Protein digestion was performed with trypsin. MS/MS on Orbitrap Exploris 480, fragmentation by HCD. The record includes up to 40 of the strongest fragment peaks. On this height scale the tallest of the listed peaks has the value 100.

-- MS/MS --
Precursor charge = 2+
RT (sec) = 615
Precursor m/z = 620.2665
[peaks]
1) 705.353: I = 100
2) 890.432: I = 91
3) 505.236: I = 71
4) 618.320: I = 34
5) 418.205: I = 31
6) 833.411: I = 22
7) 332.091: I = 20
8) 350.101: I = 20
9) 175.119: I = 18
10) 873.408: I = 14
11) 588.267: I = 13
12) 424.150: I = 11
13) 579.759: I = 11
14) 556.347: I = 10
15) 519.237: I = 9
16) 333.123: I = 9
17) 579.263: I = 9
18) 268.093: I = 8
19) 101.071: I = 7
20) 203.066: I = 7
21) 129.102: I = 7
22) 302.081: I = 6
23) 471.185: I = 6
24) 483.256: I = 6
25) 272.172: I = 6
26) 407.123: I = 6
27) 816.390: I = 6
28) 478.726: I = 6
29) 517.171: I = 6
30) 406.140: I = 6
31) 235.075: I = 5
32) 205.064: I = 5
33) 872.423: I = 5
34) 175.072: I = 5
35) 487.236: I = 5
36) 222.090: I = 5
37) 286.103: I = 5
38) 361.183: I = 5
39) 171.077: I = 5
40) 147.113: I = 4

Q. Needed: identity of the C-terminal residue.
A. Arginine, R.

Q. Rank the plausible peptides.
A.
#1 DSM[Oxidation]GQSLSGGER, probability 0.99

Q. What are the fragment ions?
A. 101.071 imm Q | 175.072 a2 | 175.119 y1 | 203.066 b2 | 205.064 int. M[Oxidation]G | 235.075 int. SM[Oxidation] | 286.103 b3-64 | 332.091 b3-18 | 333.123 int. M[Oxidation]GQ | 350.101 b3 | 361.183 y3 | 407.123 b4 | 418.205 y4 | 471.185 b5-64 | 487.236 y10-64(2+) | 505.236 y5 | 517.171 b5-18 | 519.237 y10(2+) | 588.267 p-64(2+) | 618.320 y6 | 705.353 y7 | 816.390 y8-17 | 833.411 y8 | 872.423 y9-18 | 873.408 y9-17 | 890.432 y9

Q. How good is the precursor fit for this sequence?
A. That is an error of -1.0 ppm, since the calculated m/z is 620.2671.